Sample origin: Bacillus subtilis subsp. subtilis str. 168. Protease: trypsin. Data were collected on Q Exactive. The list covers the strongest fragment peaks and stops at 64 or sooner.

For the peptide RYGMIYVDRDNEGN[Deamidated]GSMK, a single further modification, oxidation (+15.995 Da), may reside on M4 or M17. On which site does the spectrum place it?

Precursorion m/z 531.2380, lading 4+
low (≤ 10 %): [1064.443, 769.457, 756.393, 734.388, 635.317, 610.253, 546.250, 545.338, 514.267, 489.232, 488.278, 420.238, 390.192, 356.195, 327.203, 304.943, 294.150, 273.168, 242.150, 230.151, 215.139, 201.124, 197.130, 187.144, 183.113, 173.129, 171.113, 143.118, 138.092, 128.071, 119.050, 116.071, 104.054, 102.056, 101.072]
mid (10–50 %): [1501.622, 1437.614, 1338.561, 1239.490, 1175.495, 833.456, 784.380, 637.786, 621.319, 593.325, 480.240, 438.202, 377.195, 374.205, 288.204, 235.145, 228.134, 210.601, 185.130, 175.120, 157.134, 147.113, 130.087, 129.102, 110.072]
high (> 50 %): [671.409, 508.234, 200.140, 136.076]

Position of the modification: M17. Written out: RYGMIYVDRDNEGN[Deamidated]GSM[Oxidation]K. Ion(s) b(4) at 508.234, b(5) at 621.319 and y(12) at 1338.561: match for M17, no match for M4.

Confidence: 0.98
Annotation:
147.113 → y(1)
294.150 → y(2)
438.202 → y(4)
610.253 → y(6)
1239.490 → y(11)
1338.561 → y(12)
1501.622 → y(13)
377.195 → b(3)
508.234 → b(4)
621.319 → b(5)
784.380 → b(6)
129.102 → y(1)-H2O
130.087 → y(1)-NH3
230.151 → y(2)-CH4SO
374.205 → y(4)-CH4SO
210.601 → y(4)-H2O 2+
489.232 → y(5)-CH4SO
546.250 → y(6)-CH4SO
1175.495 → y(11)-CH4SO
480.240 → a(4)
593.325 → a(5)
102.056 → imm(E)
104.054 → imm(M)
136.076 → imm(Y)